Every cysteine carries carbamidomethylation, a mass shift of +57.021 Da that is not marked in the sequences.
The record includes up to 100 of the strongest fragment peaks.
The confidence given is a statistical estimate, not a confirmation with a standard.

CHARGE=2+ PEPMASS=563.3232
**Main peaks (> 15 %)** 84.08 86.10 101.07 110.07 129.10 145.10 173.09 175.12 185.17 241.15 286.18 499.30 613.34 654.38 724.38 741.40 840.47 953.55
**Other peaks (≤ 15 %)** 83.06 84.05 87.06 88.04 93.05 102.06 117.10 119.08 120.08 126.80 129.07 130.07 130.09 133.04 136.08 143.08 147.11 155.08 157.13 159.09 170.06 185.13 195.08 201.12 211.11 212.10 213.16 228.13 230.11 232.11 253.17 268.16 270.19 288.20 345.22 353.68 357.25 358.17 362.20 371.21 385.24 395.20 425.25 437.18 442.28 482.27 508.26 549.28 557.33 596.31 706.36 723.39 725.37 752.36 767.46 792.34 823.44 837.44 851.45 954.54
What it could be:
1. TALVQNGPGLR, probability 0.99
Molecular formula: C48H84N16O15
Precursor mass error: +1.5 ppm
Explained intensity: 73%
Cleavages seen: 9 of 10
Species: Dreissena polymorpha
Neutral mass: 1124.632 Da
Order taken from the database: T1-A2
Explained peaks: imm Q-NH3 = 84.05, imm L/I = 86.10, imm N = 87.06, imm Q = 101.07, a2+ = 145.10, b2-H2O+ = 155.08, internal AL-CO = 157.13, b2+ = 173.09, y1+ = 175.12, internal AL = 185.13, internal LV-CO = 185.17, internal GPG = 212.10, internal LV = 213.16, internal VQ = 228.13, b3-H2O+ = 268.16, b3+ = 286.18, y2+ = 288.20, y3+ = 345.22, a4+ = 357.25, y7++ = 371.21, b4+ = 385.24, y4-NH3+ = 425.25, y4+ = 442.28, y5-NH3+ = 482.27, y5+ = 499.30, y6-NH3+ = 596.31, y6+ = 613.34, y7-NH3+ = 724.38, y7+ = 741.40, y8-NH3+ = 823.44, y8+ = 840.47, y9+ = 953.55

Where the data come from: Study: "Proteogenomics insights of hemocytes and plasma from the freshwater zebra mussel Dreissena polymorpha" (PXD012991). Species sampled: Dreissena polymorpha. Proteolytic enzyme: trypsin. Spectra were acquired on Q Exactive.